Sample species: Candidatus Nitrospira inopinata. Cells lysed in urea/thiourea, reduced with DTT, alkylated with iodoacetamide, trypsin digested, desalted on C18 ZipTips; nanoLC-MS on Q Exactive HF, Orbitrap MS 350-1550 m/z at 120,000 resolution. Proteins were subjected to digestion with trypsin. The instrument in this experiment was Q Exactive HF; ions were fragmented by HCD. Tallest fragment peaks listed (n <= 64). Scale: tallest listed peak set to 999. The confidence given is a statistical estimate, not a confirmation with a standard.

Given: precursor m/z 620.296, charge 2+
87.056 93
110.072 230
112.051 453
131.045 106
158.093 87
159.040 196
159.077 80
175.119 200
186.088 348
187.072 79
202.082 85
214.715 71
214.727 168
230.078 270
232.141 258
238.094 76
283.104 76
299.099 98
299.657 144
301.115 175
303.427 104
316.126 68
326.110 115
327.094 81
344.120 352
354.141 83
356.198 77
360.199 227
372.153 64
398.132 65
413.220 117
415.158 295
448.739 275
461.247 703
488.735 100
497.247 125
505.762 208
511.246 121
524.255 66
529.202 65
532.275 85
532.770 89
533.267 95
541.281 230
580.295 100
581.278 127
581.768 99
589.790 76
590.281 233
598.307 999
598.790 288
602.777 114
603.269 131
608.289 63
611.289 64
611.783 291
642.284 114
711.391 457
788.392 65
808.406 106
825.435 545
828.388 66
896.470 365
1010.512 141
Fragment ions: y5 at 598.307, y4 at 461.247, y7 at 825.435, y6 at 711.391, y8 at 896.470, b3 at 344.120, internal-AN at 186.088, b4 at 415.158, precursor-NH3^2 at 611.783, y8^2 at 448.739, b2 at 230.078, y2 at 232.141, Imm-H at 110.072, y10^2 at 541.281, y3 at 360.199, y9^2 at 505.762, y1 at 175.119, b1 at 159.040, y5^2 at 299.657, y9 at 1010.512, y5-NH3 at 581.278, y9-NH3^2 at 497.247, y7^2 at 413.220, b3-H2O at 326.110, b6 at 642.284, a1 at 131.045, y7-NH3 at 808.406, y5-H2O at 580.295, y10-NH3^2 isotope at 533.267, Imm-N at 87.056, y10-NH3^2 at 532.770, y1-NH3 at 158.093, y10-H2O^2 at 532.275, a2 at 202.082, b3-NH3 at 327.094, y6^2 at 356.198, a3 at 316.126, b4-NH3 at 398.132, b5 at 529.202, precursor-H2O^2 at 611.289
Ranked matches:
  [+43.0058]-DANANLHTQGR	90%
PTMs: carbamylation on the N-terminus
Chemical formula: C48H78N20O19
Theoretical neutral mass: 1238.5752 Da
Matched intensity: 74%
Cleavages seen: 10 of 10
Organism: Candidatus Nitrospira